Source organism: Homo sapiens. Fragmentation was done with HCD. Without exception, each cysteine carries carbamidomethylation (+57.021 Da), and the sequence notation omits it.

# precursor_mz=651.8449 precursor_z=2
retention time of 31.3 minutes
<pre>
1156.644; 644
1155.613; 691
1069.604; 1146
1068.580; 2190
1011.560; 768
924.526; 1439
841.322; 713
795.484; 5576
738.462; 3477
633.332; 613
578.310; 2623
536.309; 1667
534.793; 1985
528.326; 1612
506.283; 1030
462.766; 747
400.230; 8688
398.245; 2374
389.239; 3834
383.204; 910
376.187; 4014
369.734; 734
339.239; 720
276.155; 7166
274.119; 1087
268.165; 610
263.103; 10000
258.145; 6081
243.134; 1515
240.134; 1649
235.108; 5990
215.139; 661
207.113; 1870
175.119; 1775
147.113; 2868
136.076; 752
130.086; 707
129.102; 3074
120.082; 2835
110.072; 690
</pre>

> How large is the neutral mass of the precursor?
1301.675 Da, the result of (m/z minus 1.00728) times 2.

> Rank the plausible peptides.
FSGSEGPLKPGAR
Confidence: almost certain

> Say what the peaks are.
immonium F 120.08, y1+ 175.12, a2+ 207.11, b2+ 235.11, internal GPL 268.17, b3-H2O+ 274.12, internal PLK 339.24, y7++ 369.73, y4-NH3+ 383.20, y8++ 398.25, y4+ 400.23, y9++ 462.77, y10++ 506.28, y5+ 528.33, y11++ 534.79, y12++ 578.31, y7+ 738.46, y8+ 795.48, y9+ 924.53, y10+ 1011.56, y11+ 1068.58, y12+ 1155.61